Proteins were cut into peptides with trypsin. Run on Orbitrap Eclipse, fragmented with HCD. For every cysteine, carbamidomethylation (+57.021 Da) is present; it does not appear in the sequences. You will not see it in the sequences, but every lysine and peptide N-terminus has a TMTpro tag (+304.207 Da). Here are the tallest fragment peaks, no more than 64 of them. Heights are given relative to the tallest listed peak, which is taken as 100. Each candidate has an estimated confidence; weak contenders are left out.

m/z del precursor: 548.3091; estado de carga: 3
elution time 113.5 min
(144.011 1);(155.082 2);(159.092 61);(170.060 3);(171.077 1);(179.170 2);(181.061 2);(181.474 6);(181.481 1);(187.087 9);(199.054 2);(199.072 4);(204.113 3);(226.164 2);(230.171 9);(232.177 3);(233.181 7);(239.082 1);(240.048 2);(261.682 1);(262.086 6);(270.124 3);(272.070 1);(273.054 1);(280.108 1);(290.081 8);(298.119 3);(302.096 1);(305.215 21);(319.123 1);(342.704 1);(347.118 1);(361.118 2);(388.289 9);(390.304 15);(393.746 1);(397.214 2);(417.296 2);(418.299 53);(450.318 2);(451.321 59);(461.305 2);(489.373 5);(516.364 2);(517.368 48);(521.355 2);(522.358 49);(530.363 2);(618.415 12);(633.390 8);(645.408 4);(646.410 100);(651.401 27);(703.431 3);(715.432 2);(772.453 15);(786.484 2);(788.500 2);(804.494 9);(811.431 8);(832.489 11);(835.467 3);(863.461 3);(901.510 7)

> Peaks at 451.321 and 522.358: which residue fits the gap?
Subtraction gives 71.037, which matches the residue mass of alanine (A) (71.037).

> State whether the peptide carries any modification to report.
None to report.

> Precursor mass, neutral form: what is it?
Neutral mass = 3 × (m/z − 1.00728) = 1641.905 Da.

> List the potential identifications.
#1 LVEWCEAK - very strong

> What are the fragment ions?
  159.092 imm W
  226.164 y1++
  261.682 y2++
  262.086 int(CE-CO)
  272.070 int(CE-H2O)
  290.081 int(CE)
  305.215 whole tag
  319.123 int(WC-CO)
  347.118 int(WC)
  361.118 int(CEA)
  390.304 a1+
  397.214 y4-H2O++
  418.299 b1+
  451.321 y1+
  489.373 a2+
  517.368 b2+
  522.358 y2+
  618.415 a3+
  633.390 y3-H2O+
  646.410 b3+
  651.401 y3+
  804.494 a4+
  811.431 y4+
  832.489 b4+

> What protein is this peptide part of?
Rap1 GTPase-GDP dissociation stimulator 1 (RAP1GDS1, P52306, Homo sapiens), residues 450 to 457 (other genes whose proteins hold it: 2).

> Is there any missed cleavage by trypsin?
No site was missed.

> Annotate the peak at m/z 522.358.
The ion at m/z 522.358 is y2+, corresponding to the last 2 residues (AK), charge 1+.